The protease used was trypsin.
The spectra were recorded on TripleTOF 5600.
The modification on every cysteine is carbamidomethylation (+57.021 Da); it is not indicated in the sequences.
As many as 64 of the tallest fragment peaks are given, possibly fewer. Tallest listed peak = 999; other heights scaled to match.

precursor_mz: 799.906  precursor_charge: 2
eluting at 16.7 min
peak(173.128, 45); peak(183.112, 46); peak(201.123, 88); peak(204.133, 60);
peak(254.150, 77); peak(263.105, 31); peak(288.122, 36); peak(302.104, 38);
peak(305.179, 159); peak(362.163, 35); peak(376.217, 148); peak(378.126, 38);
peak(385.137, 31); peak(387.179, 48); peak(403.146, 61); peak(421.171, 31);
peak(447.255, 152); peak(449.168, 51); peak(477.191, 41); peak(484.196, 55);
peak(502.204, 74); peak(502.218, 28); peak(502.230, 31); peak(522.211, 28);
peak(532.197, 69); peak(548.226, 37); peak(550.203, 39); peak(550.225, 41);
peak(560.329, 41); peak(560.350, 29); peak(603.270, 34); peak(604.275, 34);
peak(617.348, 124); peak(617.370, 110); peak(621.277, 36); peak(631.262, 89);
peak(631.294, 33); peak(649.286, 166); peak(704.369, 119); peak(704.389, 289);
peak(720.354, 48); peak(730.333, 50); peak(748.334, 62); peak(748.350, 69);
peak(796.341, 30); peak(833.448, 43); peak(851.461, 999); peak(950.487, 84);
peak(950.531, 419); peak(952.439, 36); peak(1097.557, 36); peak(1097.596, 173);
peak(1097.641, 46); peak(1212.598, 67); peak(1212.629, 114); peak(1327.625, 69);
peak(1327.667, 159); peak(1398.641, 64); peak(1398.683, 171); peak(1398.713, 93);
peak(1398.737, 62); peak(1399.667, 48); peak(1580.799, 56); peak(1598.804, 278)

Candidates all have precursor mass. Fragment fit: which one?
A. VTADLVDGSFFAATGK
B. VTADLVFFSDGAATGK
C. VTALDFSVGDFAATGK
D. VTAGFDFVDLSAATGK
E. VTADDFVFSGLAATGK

Chosen: E (VTADDFVFSGLAATGK).

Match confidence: very high, 99%
Identified fragments:
mz,ion
173.128,a2
183.112,b2-H2O
201.123,b2
204.133,y2
254.150,b3-H2O
305.179,y3
376.217,y4
378.126,int. DDF
403.146,int. TADD
447.255,y5
449.168,int. ADDF
484.196,b5-H2O
502.218,b5
560.350,y6
617.370,y7
631.262,b6-H2O
649.286,b6
704.389,y8
720.354,a7
730.333,b7-H2O
748.350,b7
833.448,y9-H2O
851.461,y9
950.531,y10
1097.596,y11
1212.629,y12
1327.667,y13
1398.683,y14
1598.804,p